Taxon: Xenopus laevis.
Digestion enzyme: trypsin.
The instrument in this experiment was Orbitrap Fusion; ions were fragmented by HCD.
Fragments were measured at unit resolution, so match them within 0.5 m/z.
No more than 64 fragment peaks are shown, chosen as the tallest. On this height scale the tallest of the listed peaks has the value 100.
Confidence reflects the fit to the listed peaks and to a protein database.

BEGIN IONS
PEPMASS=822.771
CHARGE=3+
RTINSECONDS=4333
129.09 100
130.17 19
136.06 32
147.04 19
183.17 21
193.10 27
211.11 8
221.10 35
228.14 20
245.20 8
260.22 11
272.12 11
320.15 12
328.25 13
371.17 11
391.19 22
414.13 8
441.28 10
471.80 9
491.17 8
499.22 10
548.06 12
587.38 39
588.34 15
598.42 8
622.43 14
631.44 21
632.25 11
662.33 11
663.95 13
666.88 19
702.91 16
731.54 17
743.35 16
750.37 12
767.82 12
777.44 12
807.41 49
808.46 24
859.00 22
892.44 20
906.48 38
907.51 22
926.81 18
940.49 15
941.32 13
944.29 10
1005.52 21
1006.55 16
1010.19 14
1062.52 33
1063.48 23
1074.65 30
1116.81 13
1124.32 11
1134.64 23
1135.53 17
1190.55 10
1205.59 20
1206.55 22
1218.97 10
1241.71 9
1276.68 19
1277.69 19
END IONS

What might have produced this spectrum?
GYVKDVDDGLKAAEVVGYPVMIK
Probability correct: 99%

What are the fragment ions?
147.04  y1 +K
260.22  y2 +I
391.19  y3 +M
587.38  y5 +PV
750.37  y6 +Y
807.41  y7 +G
906.48  y8 +V
1005.52  y9 +V
1134.64  y10 +E
1205.59  y11 +A
1276.68  y12 +A
702.91  y13^2+ +K
1010.19  y19^2+
221.10  b2 +GY
320.15  b3 +V
662.33  b6 +KDV
777.44  b7 +D
892.44  b8 +D
1062.52  b10 +GL
1190.55  b11 +K
631.44  b12^2+ +A
666.88  b13^2+ +A
731.54  b14^2+ +E
859.00  b17^2+ +VVG
940.49  b18^2+ +Y
129.09  y1-H2O
622.43  b12-H2O^2+
193.10  a2
136.06  Y immonium
588.34  y5 isotope
808.46  y7 isotope
907.51  y8 isotope
1006.55  y9 isotope
1063.48  b10 isotope
1135.53  y10 isotope